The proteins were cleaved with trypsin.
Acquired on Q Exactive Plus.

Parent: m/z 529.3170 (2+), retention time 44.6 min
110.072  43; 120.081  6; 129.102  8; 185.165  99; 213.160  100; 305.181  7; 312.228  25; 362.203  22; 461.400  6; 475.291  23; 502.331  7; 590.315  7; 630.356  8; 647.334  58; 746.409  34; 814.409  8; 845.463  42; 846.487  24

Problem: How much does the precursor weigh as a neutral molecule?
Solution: 1056.619 Da, i.e. (m/z − 1.00728) × 2.

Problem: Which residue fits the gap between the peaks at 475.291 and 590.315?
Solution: Gap of 115.024 observed, consistent with residue mass 115.027 for aspartate (D).

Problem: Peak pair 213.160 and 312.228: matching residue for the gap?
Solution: Spacing 99.068 -> valine (V), residue mass 99.068.

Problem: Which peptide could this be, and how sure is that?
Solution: VLVVGDIGTGK, 99%

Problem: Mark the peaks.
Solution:
129.102	y1-H2O+
185.165	a2+
213.160	b2+
305.181	y3+
312.228	b3+
362.203	y4+
475.291	y5+
590.315	y6+
647.334	y7+
746.409	y8+
845.463	y9+